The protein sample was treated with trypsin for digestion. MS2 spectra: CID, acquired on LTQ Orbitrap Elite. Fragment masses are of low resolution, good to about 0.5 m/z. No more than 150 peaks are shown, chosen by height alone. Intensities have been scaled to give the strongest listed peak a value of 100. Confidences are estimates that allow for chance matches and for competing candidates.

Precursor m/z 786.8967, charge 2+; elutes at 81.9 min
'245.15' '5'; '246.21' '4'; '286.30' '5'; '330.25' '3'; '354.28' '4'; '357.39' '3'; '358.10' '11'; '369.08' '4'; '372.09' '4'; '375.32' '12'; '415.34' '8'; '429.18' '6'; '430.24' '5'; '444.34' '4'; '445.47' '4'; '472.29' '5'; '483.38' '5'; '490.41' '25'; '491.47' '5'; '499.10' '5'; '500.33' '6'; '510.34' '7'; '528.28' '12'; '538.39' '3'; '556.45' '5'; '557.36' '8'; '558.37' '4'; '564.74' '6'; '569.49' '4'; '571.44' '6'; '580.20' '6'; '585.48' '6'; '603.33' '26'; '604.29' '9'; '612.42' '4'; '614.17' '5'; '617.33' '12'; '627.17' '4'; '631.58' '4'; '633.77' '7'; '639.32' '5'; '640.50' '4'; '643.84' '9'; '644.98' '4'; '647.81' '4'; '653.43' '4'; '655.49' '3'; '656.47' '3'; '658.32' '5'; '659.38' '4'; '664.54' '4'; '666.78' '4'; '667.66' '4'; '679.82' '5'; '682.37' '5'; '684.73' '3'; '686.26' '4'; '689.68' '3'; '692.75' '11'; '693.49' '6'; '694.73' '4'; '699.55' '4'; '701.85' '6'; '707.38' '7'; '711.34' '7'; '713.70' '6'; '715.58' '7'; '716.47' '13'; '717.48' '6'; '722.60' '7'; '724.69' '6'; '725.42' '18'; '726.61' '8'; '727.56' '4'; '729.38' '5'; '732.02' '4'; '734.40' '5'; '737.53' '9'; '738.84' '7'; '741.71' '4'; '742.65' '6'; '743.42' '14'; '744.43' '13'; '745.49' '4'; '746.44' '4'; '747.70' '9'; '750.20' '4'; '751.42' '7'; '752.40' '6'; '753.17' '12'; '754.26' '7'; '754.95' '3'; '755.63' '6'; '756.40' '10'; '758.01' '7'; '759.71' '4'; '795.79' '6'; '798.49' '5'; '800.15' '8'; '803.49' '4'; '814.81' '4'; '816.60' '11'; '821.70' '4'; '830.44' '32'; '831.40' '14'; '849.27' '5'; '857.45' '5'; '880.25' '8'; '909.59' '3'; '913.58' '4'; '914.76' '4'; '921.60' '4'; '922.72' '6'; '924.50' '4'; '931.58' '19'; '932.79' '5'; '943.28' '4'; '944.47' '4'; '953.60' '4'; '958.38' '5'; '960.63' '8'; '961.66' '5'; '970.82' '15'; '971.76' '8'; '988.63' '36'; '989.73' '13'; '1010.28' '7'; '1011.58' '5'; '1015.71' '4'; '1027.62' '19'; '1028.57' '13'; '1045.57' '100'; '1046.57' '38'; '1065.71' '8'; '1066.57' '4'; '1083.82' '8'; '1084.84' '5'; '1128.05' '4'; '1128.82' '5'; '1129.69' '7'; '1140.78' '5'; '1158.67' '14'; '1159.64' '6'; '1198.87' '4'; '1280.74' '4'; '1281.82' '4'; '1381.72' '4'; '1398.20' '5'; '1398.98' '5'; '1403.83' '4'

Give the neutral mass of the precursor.
The value is 1571.779 Da, the product of (m/z − 1.00728) and 2.

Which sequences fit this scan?
AVDELGGTNLLDEAR
Probability correct: 0.99

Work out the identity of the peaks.
375.32 [y3], 490.41 [y4], 603.33 [y5], 716.47 [y6], 830.44 [y7], 931.58 [y8], 988.63 [y9], 1045.57 [y10], 1158.67 [y11], 286.30 [b3], 415.34 [b4], 528.28 [b5], 743.42 [b8], 857.45 [b9], 472.29 [y4-H2O], 913.58 [y8-H2O], 1027.62 [y10-H2O], 510.34 [b5-H2O], 725.42 [b8-H2O], 1065.71 [b11-H2O], 1381.72 [b14-NH3], 500.33 [a5], 557.36 [a6], 491.47 [y4 13C], 604.29 [y5 13C], 717.48 [y6 13C], 726.61 [b8-H2O 13C], 831.40 [y7 13C], 989.73 [y9 13C], 1046.57 [y10 13C], 1159.64 [y11 13C]